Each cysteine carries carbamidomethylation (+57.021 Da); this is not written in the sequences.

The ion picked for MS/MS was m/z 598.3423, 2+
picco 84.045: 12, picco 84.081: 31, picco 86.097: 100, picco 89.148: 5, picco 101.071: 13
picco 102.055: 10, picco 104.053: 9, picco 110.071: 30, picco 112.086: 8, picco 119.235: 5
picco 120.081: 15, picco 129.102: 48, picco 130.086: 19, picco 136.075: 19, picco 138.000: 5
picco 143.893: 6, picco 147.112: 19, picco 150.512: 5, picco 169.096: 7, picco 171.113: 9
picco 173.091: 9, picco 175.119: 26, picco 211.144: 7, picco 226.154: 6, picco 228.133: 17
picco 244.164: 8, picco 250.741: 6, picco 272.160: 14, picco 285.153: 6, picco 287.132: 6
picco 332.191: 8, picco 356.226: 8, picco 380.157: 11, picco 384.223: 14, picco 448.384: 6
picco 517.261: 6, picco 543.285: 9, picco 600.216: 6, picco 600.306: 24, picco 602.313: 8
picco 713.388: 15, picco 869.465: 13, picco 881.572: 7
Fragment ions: y1 +K = 147.112; y4 +GAG = 332.191; y6 +PN = 543.285; y7 +G = 600.306; y8 +I = 713.388; b3 +GGI = 228.133; b5 +VG = 384.223; y1-H2O = 129.102; y1-NH3 = 130.086; a5 = 356.226; Imm-K-NH3 = 84.081; Imm-L/I = 86.097
Top hit: GGIVGVIGPNGAGK (99%)
Modified residues: none
Monoisotopic mass: 1194.6721 Da
Protein match: Energy-dependent translational throttle protein EttA (yjjK, A0A0K2GK24)
Residues: 354-367
Taxon: Nitrospira moscoviensis
Order taken from the database: G1-I3, V4-G5, P9-N10, G11-G13

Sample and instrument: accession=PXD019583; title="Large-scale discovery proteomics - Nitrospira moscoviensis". The sample was obtained from Nitrospira moscoviensis. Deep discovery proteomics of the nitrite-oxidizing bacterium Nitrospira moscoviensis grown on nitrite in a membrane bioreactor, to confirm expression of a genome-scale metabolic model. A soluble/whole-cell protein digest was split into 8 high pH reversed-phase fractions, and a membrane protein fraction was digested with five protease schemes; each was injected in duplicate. Sample conditions: run type: fraction series; strain: M-1; genome: NZ_CP011801.1; material: cells; medium: NOB mineral salts medium with nitrite; setting: membrane bioreactor, steady state; extract: soluble protein fraction, high pH reversed-phase fractionated; fraction: high pH fraction 3. Enzyme: trypsin. Spectra from Q Exactive.